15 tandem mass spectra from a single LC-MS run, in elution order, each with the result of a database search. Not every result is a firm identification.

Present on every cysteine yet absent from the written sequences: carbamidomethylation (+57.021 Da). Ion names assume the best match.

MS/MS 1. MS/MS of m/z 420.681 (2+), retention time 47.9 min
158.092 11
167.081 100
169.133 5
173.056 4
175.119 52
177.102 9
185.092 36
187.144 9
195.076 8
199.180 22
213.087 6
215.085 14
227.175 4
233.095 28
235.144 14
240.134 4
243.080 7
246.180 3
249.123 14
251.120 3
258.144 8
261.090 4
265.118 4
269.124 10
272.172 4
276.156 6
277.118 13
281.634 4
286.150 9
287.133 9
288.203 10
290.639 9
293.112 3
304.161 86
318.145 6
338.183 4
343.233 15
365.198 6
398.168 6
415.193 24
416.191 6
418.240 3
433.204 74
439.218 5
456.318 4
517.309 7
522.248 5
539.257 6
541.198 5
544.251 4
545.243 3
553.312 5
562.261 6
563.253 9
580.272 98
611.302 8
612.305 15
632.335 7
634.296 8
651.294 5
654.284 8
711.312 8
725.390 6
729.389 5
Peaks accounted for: none
ID: not identified

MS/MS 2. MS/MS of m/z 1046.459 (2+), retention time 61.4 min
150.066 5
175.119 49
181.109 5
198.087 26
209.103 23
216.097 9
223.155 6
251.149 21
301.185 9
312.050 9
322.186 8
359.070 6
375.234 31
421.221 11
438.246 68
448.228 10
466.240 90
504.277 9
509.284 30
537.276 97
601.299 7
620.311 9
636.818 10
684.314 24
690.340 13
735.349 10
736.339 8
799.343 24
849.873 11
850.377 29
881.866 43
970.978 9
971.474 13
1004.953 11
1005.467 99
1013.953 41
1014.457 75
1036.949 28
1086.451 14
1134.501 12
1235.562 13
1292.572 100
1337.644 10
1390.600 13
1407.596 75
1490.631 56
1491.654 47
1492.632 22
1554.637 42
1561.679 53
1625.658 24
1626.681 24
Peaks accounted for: none
ID: no reliable match

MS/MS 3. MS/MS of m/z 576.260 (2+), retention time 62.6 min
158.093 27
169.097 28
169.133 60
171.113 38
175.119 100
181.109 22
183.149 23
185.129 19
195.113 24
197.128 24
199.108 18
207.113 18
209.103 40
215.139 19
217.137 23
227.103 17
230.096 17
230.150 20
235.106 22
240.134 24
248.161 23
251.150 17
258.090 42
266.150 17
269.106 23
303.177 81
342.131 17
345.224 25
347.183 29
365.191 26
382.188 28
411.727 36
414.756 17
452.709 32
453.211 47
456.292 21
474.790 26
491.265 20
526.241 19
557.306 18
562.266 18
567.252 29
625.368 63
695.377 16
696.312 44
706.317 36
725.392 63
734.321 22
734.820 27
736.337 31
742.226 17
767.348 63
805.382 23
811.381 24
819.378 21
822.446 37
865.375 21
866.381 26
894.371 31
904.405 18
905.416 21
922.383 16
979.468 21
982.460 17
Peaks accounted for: none
ID: unassigned

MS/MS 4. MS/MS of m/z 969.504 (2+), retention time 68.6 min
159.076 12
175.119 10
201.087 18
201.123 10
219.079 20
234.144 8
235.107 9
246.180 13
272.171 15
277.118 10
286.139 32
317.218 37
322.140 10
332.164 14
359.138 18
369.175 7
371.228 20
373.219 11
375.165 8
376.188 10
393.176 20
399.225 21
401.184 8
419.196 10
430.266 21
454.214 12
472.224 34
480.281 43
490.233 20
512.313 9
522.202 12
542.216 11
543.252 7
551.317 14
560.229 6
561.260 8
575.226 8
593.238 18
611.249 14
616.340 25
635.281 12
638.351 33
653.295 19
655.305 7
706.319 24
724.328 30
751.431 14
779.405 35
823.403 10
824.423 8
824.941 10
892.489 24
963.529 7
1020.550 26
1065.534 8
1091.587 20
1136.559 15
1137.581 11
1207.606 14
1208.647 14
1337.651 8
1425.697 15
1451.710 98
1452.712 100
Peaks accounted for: none
ID: not identified

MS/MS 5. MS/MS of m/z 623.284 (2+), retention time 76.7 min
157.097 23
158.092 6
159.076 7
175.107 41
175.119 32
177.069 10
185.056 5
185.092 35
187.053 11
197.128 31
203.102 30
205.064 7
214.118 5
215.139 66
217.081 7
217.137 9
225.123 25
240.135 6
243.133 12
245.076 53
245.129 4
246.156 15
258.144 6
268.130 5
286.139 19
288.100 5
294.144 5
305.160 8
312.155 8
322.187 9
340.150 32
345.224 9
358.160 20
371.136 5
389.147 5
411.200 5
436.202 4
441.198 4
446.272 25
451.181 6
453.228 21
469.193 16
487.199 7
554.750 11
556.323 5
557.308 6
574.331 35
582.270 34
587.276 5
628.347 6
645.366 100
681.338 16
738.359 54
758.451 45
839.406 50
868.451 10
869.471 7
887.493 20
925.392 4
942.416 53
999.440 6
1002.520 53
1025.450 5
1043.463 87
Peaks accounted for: none
ID: unknown
Part of the spectrum fits: ELDELAQTVAR, charge 2, m/z 622.83; its peaks: y1 175.119, b2 243.133, y2 246.156, y3 345.224, b3 358.160, y4 446.272, y5 574.331, y6 645.366, y7 758.451, y8 887.493, y9 1002.520

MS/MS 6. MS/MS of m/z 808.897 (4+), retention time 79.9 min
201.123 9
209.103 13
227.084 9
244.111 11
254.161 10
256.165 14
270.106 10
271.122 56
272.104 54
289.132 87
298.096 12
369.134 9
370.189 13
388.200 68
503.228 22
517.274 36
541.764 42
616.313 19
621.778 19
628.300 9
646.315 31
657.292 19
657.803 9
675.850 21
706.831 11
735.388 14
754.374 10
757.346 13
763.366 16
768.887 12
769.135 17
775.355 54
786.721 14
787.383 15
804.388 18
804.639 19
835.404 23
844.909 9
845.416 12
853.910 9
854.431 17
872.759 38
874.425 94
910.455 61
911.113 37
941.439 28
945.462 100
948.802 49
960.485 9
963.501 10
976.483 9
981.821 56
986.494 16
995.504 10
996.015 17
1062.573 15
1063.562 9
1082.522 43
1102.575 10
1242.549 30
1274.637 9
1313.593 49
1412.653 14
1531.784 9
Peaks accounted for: none
ID: unknown
Part of the spectrum fits: CKVDLPRPQQQPDGSLVACHAVEEGRLGD, charge 4, m/z 808.65; its peaks: b2 289.132, b3 388.200, b4 503.228, y5 517.274, b5 616.313, y6 646.315, y7 775.355, y8 874.425, y9 945.462, y10 1082.522, y11 1242.549, y12 1313.593, y13 1412.653

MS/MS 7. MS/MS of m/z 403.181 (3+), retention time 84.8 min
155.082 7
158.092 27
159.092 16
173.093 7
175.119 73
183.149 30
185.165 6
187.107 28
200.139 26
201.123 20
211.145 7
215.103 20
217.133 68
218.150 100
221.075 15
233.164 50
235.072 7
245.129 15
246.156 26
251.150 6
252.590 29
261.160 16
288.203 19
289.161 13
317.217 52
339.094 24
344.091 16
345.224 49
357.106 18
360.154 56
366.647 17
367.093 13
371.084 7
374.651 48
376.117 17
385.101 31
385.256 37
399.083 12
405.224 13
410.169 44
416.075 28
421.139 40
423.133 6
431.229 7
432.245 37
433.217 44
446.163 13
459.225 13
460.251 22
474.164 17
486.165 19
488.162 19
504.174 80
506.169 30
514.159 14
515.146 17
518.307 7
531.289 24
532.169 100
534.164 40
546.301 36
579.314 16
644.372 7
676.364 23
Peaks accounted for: none
ID: no reliable match

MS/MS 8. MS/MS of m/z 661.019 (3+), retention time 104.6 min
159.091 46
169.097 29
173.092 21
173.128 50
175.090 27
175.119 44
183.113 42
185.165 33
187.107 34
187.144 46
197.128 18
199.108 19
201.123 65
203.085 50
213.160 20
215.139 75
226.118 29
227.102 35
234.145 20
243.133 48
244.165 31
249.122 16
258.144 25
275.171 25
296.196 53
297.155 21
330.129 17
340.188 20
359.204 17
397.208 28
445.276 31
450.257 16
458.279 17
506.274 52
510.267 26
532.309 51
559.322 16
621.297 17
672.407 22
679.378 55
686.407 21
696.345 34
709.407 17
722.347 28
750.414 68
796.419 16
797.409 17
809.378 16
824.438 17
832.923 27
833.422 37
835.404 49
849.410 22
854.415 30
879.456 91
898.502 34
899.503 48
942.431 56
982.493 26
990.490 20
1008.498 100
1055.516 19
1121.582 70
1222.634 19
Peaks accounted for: none
ID: unassigned
Part of the spectrum fits: VTLEEAFSGLQK, charge 2, m/z 661.35; its peaks: b2 201.123, y2 275.171, y4 445.276, y5 532.309, y6 679.378, y7 750.414, y8 879.456, y9 1008.498, y10 1121.582, y11 1222.634

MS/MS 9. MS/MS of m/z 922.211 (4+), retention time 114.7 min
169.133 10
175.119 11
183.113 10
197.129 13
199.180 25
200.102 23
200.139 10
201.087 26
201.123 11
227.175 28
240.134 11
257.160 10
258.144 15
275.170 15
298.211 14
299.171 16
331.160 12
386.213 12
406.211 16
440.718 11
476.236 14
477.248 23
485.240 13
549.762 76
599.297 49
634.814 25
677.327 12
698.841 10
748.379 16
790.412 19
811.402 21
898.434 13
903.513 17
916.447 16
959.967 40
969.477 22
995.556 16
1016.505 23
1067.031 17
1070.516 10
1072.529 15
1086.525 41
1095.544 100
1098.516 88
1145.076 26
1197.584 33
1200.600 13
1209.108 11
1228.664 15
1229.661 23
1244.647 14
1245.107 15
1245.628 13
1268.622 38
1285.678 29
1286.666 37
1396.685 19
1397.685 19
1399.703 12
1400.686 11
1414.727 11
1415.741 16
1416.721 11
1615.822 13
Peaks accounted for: none
ID: unassigned
Part of the spectrum fits: LLAEEGPDILCLQEIK, charge 2, m/z 920.99; its peaks: b2 227.175, b3 298.211, y6 790.412, y10 1228.664, y11 1285.678, y12 1414.727

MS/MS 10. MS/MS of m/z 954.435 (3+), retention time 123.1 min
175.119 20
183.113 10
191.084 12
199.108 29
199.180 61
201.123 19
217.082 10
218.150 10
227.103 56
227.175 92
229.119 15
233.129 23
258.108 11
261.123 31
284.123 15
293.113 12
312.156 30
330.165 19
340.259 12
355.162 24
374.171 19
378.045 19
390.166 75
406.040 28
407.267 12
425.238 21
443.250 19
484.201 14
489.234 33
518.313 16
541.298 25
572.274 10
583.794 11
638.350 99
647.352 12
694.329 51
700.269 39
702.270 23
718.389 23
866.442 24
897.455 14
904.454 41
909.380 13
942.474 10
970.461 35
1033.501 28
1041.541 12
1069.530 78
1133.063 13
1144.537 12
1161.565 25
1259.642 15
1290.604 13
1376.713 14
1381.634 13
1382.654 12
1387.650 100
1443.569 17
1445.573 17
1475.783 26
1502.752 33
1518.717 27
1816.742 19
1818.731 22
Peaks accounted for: none
ID: unknown
Part of the spectrum fits: IDLSEQFHVPPLVPEQEGEAEMLVR, charge 3, m/z 954.82; its peaks: y1 175.119, b2 229.119, y4 518.313, y5 647.352, y6 718.389, y8 904.454, b8 970.461, y9 1033.501, b9 1069.530, y10 1161.565, y11 1290.604, b12 1376.713, y12 1387.650, b13 1475.783

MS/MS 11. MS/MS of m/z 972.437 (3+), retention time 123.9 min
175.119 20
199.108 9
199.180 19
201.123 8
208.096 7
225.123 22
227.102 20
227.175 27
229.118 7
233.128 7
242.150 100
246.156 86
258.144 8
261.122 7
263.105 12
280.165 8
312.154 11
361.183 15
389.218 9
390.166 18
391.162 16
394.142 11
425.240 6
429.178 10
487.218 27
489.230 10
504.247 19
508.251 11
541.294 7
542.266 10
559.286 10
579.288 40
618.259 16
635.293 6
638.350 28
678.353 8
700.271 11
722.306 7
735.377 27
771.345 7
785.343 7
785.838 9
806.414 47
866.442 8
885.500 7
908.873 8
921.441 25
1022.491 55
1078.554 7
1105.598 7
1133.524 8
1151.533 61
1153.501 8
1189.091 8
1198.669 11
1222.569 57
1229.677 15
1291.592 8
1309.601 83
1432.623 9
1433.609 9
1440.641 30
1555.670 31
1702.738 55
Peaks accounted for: none
ID: no reliable match
Part of the spectrum fits: LQFDMSAETDAGVAFDAR, charge 2, m/z 972.44; its peaks: y1 175.119, b2 242.150, y2 246.156, y3 361.183, b3 389.218, b4 504.247, y4 508.251, y5 579.288, y6 678.353, y7 735.377, y8 806.414, y9 921.441, y10 1022.491, y11 1151.533, y12 1222.569, y13 1309.601, y14 1440.641, y15 1555.670, y16 1702.738

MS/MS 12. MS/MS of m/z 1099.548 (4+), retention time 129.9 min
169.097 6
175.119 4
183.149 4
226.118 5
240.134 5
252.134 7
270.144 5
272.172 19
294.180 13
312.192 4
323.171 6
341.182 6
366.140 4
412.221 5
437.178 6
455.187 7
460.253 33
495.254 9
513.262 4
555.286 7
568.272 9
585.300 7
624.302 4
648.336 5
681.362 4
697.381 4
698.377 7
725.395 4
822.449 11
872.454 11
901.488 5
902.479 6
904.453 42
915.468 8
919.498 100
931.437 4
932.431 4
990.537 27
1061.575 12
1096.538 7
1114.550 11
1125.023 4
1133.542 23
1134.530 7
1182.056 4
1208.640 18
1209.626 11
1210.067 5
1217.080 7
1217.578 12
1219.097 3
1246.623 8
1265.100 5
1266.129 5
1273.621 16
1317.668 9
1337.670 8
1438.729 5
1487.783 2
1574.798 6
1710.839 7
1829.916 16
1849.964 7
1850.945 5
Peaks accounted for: none
ID: not identified

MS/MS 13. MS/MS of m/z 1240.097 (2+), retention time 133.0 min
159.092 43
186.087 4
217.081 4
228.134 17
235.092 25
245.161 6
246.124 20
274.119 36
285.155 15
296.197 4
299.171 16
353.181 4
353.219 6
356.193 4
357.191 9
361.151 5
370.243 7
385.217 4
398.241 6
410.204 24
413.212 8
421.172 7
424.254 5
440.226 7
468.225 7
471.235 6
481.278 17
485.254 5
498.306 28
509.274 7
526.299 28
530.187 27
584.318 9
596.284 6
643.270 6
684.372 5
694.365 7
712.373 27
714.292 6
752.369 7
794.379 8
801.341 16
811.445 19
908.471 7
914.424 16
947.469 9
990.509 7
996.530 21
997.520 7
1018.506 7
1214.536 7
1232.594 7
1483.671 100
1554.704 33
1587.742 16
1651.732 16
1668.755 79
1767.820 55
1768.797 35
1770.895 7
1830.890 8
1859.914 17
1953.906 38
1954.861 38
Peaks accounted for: none
ID: unassigned

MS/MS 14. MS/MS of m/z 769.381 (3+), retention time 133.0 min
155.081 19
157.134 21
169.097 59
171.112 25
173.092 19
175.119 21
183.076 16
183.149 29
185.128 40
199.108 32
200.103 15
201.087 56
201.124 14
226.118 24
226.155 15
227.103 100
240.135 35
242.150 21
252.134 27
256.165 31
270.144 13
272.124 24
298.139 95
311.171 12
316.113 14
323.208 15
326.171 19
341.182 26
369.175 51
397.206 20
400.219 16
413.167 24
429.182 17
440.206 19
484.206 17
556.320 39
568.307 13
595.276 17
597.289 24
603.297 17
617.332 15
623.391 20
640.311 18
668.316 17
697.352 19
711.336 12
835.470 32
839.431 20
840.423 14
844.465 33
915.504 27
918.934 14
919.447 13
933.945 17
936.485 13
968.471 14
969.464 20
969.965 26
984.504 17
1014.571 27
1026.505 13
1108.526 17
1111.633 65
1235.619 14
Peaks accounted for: none
ID: not identified

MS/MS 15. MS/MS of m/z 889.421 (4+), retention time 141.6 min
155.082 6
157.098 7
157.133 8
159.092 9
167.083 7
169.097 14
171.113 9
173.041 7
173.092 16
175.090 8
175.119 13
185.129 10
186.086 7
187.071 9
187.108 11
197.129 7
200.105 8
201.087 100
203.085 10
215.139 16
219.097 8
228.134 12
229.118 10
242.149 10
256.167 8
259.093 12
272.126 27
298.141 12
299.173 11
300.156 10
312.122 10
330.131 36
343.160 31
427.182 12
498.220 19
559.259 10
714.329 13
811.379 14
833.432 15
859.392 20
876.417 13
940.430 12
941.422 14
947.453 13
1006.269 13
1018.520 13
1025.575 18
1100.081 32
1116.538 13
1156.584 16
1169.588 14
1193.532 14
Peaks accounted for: none
ID: not identified

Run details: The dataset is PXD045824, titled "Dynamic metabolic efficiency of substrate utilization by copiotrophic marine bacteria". Species listed for the study: Alteromonas macleodii and Ruegeria pomeroyi DSS-3. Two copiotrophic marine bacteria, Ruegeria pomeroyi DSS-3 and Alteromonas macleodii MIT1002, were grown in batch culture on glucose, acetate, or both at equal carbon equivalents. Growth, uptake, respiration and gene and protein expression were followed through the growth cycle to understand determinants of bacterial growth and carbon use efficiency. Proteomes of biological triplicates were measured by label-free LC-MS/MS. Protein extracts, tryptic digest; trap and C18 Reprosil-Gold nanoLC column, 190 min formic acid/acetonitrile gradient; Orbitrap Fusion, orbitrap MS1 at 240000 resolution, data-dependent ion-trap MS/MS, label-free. Experimental condition: strain: DSS-3; material: cells; medium: acetate. Digestion protease: trypsin. Recorded on Orbitrap Fusion.